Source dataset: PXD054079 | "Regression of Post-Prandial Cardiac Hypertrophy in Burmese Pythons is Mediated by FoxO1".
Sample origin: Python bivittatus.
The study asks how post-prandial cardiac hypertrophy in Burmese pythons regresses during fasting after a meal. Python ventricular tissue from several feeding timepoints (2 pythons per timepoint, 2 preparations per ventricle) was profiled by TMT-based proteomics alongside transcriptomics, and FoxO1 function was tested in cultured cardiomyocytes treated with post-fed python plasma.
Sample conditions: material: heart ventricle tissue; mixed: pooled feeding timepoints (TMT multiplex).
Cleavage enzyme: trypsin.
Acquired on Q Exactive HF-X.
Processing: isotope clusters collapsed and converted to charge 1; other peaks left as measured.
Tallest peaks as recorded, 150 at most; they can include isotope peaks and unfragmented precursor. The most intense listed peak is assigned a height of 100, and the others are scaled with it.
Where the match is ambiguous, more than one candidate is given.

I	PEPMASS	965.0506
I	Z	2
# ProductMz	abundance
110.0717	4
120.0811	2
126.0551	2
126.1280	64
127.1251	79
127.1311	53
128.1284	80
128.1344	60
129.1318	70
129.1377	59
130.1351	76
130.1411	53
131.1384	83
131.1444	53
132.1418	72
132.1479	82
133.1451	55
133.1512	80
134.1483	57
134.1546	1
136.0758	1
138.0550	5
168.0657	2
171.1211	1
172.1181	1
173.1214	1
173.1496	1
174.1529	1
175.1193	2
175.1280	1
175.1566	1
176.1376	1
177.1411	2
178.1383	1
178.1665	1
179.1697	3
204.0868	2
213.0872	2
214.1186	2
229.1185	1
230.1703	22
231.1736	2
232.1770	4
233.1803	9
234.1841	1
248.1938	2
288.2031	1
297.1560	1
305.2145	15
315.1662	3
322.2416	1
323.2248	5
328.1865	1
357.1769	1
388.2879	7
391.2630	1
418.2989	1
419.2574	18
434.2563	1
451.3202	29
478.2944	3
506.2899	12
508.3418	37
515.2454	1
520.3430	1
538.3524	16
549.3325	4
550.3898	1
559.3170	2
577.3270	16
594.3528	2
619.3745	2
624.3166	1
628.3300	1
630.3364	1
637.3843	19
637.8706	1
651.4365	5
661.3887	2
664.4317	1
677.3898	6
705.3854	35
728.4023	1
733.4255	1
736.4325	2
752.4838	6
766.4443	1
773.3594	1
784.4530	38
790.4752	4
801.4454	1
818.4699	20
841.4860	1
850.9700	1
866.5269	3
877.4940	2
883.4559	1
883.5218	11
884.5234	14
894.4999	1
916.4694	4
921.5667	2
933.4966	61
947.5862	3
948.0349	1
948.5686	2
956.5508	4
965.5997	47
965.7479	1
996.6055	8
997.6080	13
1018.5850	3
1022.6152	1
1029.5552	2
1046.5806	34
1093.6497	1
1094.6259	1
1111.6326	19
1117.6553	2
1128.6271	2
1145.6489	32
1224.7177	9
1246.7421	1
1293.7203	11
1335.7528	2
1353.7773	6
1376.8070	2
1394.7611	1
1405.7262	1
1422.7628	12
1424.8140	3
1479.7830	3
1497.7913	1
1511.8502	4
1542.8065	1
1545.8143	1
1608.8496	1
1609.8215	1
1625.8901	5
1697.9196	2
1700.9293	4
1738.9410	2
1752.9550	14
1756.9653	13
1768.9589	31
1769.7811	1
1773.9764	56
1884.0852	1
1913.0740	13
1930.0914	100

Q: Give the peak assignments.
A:
- 451.32: y1
- 508.34: y2
- 637.38: y3
- 784.45: y4
- 883.52: y5
- 996.61: y6
- 1111.63: y7
- 1224.72: y8
- 419.26: b1
- 506.29: b2
- 577.33: b3
- 705.39: b4
- 818.47: b5
- 933.50: b6
- 1046.58: b7
- 1145.65: b8
- 619.37: y3-H2O
- 766.44: y4-H2O
- 1335.75: y9-NH3
- 559.32: b3-H2O
- 801.45: b5-NH3
- 916.47: b6-NH3
- 1029.56: b7-NH3
- 1128.63: b8-NH3
- 391.26: a1
- 478.29: a2
- 549.33: a3
- 677.39: a4
- 790.48: a5
- 1018.59: a7
- 1117.66: a8
- 229.12: int ID
- 328.19: int DIV
- 357.18: int QID
- 120.08: Imm-F
- 305.21: cleaved tag
- 126.13: tag reporter
- 127.13: tag reporter
- 127.13: tag reporter
- 128.13: tag reporter
- 128.13: tag reporter
- 129.13: tag reporter
- 129.14: tag reporter
- 130.14: tag reporter
- 130.14: tag reporter
- 131.14: tag reporter
- 131.14: tag reporter
- 132.14: tag reporter
- 132.15: tag reporter
- 133.15: tag reporter
- 133.15: tag reporter
- 134.15: tag reporter
- 134.15: tag reporter

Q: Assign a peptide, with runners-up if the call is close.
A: (tmtpro)-NSAQIDIVFEGK(tmtpro)
ID confidence: 99%

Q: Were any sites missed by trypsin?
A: The peptide contains none.

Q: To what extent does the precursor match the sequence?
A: The m/z should be 965.0505 in theory, so the error is +0.1 ppm.

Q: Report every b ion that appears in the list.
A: b1, b2, b3, b4, b5, b6, b7 and b8.

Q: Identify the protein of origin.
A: Intercellular adhesion molecule 3-like (LOC103056107, A0A9F2WFR3), residues 281 to 292.